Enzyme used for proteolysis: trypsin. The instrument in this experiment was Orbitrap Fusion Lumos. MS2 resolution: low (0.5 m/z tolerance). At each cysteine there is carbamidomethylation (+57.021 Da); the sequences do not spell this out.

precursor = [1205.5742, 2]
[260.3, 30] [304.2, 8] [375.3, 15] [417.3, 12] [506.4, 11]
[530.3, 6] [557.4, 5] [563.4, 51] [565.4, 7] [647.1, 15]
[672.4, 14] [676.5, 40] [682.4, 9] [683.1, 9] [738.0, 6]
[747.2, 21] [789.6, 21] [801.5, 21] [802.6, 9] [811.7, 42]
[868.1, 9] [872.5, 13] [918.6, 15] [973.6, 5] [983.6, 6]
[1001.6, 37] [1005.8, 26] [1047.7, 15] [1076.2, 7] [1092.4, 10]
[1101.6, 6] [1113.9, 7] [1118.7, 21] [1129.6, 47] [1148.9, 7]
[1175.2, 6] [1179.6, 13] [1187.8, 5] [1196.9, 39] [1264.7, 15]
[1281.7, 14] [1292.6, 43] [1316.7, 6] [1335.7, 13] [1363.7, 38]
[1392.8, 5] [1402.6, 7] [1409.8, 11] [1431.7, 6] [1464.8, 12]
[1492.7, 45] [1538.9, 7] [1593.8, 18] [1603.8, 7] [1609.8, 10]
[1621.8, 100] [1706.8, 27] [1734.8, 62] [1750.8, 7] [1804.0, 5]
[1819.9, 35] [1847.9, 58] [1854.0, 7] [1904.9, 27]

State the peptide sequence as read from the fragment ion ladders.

Since the precursor at m/z 1205.5742 has charge 2+, its neutral mass is 2409.134 Da.

The y series goes from the C-terminus, and its starting value is water plus a proton (19.018):
y2 260.3: +241.3 = perhaps K/Q + L/I (order unknown)
y3 375.3: +115.0 = D
y4 506.4: +131.1 = M
y5 563.4: +57.0 = G
y6 676.5: +113.1 = L/I
y7 789.6: +113.1 = L/I
y8 918.6: +129.0 = E
y9 1047.7: +129.1 = E
y10 1118.7: +71.0 = A
y11 1281.7: +163.0 = Y
y12 1409.8: +128.1 = K/Q
y13 1538.9: +129.1 = E
y14 1609.8: +70.9 = A
y16 1854.0: +244.2 = perhaps D + E, or F + P, or L/I + M, or M(+15.99) + P (order unknown)
From the last y ion to the intact peptide (MH+): 556.1 = an unread stretch

In the b series, reading runs from the N-terminus and begins at a proton (1.007):
b? 557.4: +556.4 = an unread stretch
b? 672.4: +115.0 = D
b? 801.5: +129.1 = E
b? 872.5: +71.0 = A
b? 1001.6: +129.1 = E
b? 1129.6: +128.0 = K/Q
b? 1292.6: +163.0 = Y
b? 1363.7: +71.1 = A
b? 1492.7: +129.0 = E
b? 1621.8: +129.1 = E
b? 1734.8: +113.0 = L/I
b? 1847.9: +113.1 = L/I
b? 1904.9: +57.0 = G

These steps get as far as (556.4 Da)DEAE(K/Q)YAEELLGMD(241.3 Da), leaving the gaps open. L = Leu or Ile.

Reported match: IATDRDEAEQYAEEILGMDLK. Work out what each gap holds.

IATDR weighs 556.297, for the gap of 556.4.
LK weighs 241.179, for the gap of 241.3.
The peptide's calculated mass is 2409.137 Da.

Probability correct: 0.99
Identified fragments: y_2+ at 260.3, y_3+ at 375.3, y_4+ at 506.4, b_5+ at 557.4, y_5+ at 563.4, b_10++ at 565.4, b_11++ at 647.1, b_6+ at 672.4, y_6+ at 676.5, b_12++ at 682.4, b_13++ at 747.2, y_7+ at 789.6, b_7+ at 801.5, b_7+ 13C at 802.6, b_14++ at 811.7, b_15++ at 868.1, b_8+ at 872.5, y_8+ at 918.6, a_9+ at 973.6, b_9-H2O+ at 983.6, b_9+ at 1001.6, y_17++ at 1005.8, y_9+ at 1047.7, b_19++ at 1076.2, y_19++ at 1113.9, y_10+ at 1118.7, b_10+ at 1129.6, precursor-H2O++ at 1196.9, y_11-NH3+ or a_11+ at 1264.7, y_11+ at 1281.7, b_11+ at 1292.6, a_12+ at 1335.7, b_12+ at 1363.7, y_12-NH3+ at 1392.8, y_12+ at 1409.8, a_13+ at 1464.8, b_13+ at 1492.7, y_13+ at 1538.9, a_14+ at 1593.8, b_14-H2O+ at 1603.8, y_14+ at 1609.8, b_14+ at 1621.8, a_15+ at 1706.8, b_15+ at 1734.8, a_16+ at 1819.9, b_16+ at 1847.9, y_16+ at 1854.0, b_17+ at 1904.9